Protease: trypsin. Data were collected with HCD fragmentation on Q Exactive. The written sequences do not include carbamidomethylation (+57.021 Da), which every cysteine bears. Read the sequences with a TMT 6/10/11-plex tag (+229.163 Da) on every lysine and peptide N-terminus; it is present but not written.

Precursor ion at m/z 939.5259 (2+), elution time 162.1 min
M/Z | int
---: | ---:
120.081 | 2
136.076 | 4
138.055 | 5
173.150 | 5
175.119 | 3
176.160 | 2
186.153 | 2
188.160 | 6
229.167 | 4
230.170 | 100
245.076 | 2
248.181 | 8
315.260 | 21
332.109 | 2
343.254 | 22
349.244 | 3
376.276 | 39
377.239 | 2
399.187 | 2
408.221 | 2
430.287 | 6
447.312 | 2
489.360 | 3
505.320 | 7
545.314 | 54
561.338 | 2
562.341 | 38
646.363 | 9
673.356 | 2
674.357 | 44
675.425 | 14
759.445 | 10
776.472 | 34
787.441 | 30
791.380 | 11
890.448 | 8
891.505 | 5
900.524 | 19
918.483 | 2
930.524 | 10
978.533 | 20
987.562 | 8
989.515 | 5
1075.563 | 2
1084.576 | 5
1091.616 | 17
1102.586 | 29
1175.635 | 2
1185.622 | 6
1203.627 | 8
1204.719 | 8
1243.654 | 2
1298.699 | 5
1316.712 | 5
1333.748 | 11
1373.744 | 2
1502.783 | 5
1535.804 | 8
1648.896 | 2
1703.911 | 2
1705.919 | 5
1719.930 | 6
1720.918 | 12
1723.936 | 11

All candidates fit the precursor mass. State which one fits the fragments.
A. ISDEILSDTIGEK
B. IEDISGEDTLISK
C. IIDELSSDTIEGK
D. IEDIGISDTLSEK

Choice A (ISDEILSDTIGEK). The b and y ion matches total 22 for A, 7 for B, 14 for C and 7 for D.

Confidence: 99%
Assignments: 230.170 whole tag, 245.076 int DE, 315.260 a1, 332.109 int SDE, 343.254 b1, 376.276 y1, 430.287 b2, 505.320 y2, 545.314 b3, 562.341 y3, 646.363 a4, 674.357 b4, 675.425 y4, 759.445 y5-17, 776.472 y5, 787.441 b5, 891.505 y6, 900.524 b6, 930.524 precursor-18^2+, 978.533 y7, 987.562 b7, 1084.576 b8-18, 1091.616 y8, 1102.586 b8, 1175.635 a9, 1185.622 b9-18, 1203.627 b9, 1298.699 b10-18, 1316.712 b10, 1333.748 y10, 1373.744 b11, 1502.783 b12, 1535.804 y12